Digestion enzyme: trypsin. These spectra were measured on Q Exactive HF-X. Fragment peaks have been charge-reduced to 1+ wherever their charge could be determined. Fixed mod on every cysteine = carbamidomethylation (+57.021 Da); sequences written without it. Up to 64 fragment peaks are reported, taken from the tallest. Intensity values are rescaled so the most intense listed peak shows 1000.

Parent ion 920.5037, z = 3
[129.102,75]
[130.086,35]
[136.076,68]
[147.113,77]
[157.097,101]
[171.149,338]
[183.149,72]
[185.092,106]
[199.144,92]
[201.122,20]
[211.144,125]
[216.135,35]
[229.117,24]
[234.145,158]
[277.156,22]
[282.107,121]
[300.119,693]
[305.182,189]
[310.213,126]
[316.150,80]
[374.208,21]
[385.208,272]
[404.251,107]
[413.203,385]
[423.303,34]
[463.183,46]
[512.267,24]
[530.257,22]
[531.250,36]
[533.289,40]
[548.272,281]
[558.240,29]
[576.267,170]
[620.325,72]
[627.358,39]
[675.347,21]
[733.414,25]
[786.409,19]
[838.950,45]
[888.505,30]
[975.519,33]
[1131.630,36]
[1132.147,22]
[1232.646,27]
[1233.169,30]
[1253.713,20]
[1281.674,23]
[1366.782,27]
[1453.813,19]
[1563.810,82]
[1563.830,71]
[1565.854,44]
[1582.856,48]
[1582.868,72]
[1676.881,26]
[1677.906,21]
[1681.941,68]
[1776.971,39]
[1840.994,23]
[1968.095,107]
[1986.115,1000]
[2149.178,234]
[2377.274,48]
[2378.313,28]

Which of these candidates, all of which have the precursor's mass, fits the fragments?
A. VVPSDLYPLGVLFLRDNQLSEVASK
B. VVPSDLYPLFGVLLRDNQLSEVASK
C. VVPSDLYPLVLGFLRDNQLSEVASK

The answer is C. Per candidate, the matched b and y ions number 15 for A, 14 for B and 18 for C.

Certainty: secure
Identified fragments: y1 +K 147.113, y2 +S 234.145, y3 +A 305.182, y4 +V 404.251, y5 +E 533.289, y6 +S 620.325, y7 +L 733.414, y9 +NQ 975.519, y14 1563.810, y15 +L 1676.881, y15^2 838.950, y18 +PLV 1986.115, y19 +Y 2149.178, y20^2 +L 1131.630, y21 +D 2377.274, y22^2 +S 1232.646, b2 +VV 199.144, b12 1253.713, y1-18 129.102, y1-17 130.086, y2-18 216.135, y18-18 1968.095, a2 171.149, internal PS-28 157.097, internal PL-28 183.149, internal PS 185.092, internal LS 201.122, internal PL 211.144, internal DL 229.117, internal LY 277.156, internal PSD-18 282.107, internal PSD 300.119, internal PLV 310.213, internal SDL 316.150, internal LYP 374.208, internal PSDL 413.203, internal PSDLY 576.267, immonium Y 136.076